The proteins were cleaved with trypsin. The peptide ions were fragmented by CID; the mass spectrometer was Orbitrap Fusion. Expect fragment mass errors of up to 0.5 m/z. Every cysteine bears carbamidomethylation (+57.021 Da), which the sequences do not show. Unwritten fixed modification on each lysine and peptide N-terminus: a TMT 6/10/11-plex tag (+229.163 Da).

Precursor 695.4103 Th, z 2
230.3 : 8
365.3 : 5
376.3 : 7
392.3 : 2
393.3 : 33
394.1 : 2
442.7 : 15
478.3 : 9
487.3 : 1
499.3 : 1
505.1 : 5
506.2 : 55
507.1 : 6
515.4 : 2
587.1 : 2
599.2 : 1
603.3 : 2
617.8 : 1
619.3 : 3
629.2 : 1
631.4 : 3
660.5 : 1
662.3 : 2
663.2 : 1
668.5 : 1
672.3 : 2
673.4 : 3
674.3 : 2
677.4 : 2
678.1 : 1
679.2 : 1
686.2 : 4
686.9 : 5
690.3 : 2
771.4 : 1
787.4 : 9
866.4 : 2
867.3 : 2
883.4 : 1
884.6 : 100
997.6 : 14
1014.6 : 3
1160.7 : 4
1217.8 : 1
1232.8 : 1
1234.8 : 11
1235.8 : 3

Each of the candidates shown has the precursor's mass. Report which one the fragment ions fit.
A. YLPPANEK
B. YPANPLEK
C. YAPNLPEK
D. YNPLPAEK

A (YLPPANEK).

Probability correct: 99%
Annotation: 365.3 (a1), 376.3 (y1), 393.3 (b1), 394.1 (b1 13C), 442.7 (y6^2), 478.3 (a2), 505.1 (y2), 506.2 (b2), 507.1 (b2 13C), 619.3 (y3), 673.4 (y4-NH3), 787.4 (y5), 866.4 (y6-H2O), 884.6 (y6), 997.6 (y7), 1014.6 (b7)